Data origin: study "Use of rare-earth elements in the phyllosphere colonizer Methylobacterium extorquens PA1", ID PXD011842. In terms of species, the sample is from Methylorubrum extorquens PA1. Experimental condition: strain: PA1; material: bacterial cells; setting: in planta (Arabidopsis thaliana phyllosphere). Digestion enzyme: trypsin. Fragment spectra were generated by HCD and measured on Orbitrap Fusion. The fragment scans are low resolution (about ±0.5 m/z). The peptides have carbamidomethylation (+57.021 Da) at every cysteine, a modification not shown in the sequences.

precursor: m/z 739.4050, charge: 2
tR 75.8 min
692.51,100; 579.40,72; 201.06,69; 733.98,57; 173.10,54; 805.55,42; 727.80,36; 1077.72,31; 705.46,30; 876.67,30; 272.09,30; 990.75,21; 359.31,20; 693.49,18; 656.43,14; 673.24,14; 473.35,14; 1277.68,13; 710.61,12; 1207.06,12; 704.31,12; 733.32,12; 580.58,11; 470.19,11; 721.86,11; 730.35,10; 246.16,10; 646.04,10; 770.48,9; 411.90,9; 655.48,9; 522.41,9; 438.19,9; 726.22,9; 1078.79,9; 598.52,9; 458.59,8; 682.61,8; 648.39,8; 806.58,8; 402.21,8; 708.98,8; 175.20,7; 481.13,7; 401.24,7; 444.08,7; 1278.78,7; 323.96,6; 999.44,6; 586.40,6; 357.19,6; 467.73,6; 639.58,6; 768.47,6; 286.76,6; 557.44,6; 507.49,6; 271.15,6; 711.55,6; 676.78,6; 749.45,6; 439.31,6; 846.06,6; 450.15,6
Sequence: SLAESNAIIGYLAR (very strong, 99%)
Modifications: none | Matched intensity: 62% | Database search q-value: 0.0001 | Residues the ladder does not order: S1-L2
Identified fragments: 173.10 -> a2, 175.20 -> y1, 201.06 -> b2, 246.16 -> y2, 272.09 -> b3, 359.31 -> y3, 401.24 -> b4, 470.19 -> b5-H2O, 522.41 -> y4, 579.40 -> y5, 580.58 -> y5 isotope, 639.58 -> y12^2, 655.48 -> b7-H2O, 656.43 -> b7-NH3, 673.24 -> b7, 692.51 -> y6, 693.49 -> y6 isotope, 730.35 -> prec-H2O^2, 768.47 -> b8-H2O, 805.55 -> y7, 806.58 -> y7 isotope, 876.67 -> y8, 990.75 -> y9, 1077.72 -> y10, 1078.79 -> y10 isotope, 1277.68 -> y12, 1278.78 -> y12 isotope